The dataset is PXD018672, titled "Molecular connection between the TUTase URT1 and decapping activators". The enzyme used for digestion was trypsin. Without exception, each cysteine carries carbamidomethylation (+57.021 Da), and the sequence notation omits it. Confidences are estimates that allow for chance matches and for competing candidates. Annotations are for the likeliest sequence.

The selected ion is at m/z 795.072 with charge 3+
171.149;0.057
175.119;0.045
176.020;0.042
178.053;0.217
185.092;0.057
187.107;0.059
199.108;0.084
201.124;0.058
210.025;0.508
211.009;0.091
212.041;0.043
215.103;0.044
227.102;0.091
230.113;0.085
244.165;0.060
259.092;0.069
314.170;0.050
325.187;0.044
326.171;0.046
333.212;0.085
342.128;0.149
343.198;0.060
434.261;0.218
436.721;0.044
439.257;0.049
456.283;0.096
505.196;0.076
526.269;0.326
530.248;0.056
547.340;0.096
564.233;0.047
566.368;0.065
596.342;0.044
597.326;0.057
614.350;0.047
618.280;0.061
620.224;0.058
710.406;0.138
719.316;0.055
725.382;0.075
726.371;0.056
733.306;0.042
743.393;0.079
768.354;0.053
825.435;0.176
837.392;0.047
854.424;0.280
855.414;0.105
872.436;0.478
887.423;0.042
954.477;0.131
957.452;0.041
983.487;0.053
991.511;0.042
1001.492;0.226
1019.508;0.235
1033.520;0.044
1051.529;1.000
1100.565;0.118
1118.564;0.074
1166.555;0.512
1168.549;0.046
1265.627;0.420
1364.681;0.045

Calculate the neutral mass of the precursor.
2382.194 Da, from (m/z − 1.00728) × 3.

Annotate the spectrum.
y3+ +SVK at 333.21, y4+ +T at 434.26, y5+ +I at 547.34, y6+ +Y at 710.41, y7+ +D at 825.44, y8+ +E at 954.48, y9+ +P at 1051.53, y9++ at 526.27, y10+ +D at 1166.56, y11+ +V at 1265.63, y12+ +V at 1364.68, b2+ +QT at 230.11, b3+ +L at 343.20, b4+ +L at 456.28, b6+ +GT at 614.35, b7+ +E at 743.39, b8+ +E at 872.44, b9+ +F at 1019.51, b10+ +V at 1118.56, y9-H2O+ at 1033.52, b3-H2O+ at 325.19, b3-NH3+ at 326.17, b4-NH3+ at 439.26, b6-H2O+ at 596.34, b6-NH3+ at 597.33, b7-H2O+ at 725.38, b7-NH3+ at 726.37, b8-H2O+ at 854.42, b8-NH3+ at 855.41, b9-H2O+ at 1001.49, b10-H2O+ at 1100.57, a9+ at 991.51, internal SV at 187.11, internal PE-CO at 199.11, internal VD at 215.10, internal PE at 227.10, internal EE at 259.09, internal VVD at 314.17, internal DPE at 342.13, internal PEDY at 505.20, internal PEDYI at 618.28

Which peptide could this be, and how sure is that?
QTLLGTEEFVVDPEDYITSVK [secure]

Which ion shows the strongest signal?
m/z 1051.529 is assigned as y9+, that is, the last 9 residues (PEDYITSVK), charge 1+.

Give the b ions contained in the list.
b2, b3, b4, b6, b7, b8, b9 and b10.